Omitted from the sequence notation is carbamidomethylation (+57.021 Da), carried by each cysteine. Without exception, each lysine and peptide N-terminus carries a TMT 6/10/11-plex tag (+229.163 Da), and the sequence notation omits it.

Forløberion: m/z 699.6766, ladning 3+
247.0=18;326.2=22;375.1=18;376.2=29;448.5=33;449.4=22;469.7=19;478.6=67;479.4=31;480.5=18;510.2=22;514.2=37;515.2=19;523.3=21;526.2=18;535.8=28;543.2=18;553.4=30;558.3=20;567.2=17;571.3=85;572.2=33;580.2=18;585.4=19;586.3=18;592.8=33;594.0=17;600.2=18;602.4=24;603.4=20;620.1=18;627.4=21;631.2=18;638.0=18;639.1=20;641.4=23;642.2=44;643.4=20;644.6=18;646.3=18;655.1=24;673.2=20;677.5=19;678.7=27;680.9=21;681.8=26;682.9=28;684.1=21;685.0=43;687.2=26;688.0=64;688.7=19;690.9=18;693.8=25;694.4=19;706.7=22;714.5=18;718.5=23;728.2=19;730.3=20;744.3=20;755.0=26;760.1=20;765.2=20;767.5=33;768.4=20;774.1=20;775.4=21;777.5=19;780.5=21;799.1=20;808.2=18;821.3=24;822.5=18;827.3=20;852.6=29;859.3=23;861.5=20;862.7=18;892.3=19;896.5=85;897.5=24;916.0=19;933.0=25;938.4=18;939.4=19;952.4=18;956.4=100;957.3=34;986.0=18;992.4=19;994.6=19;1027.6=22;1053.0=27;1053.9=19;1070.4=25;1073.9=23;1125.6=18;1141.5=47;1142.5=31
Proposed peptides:
  LEVPVEMNPEGYM[Oxidation]TSR (prob. 99%)
Modified residues: oxidation on M13
Theoretical neutral mass: 2096.0121 Da
Cleavages seen: 8 of 15
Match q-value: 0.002
Protein: Basal cell adhesion molecule (BCAM, P50895)
Species: Homo sapiens
Order taken from the database: L1-V5, M13-R16
Interpreted peaks:
478.6	y8²⁺
510.2	y4
535.8	y9²⁺
571.3	b8²⁺ or b3
673.2	y5
730.3	y6
767.5	b5
768.4	b5 iso1
859.3	y7
896.5	b6
897.5	b6 iso1
956.4	y8
957.3	y8 iso1
1027.6	b7
1070.4	y9
1141.5	b8
1142.5	b8 iso1

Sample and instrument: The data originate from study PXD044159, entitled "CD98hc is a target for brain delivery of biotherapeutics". Sampled organism(s): Homo sapiens. The protein sample was treated with trypsin for digestion. MS instrument: Orbitrap Fusion | fragmentation: CID. The fragment scans are low resolution (about ±0.5 m/z).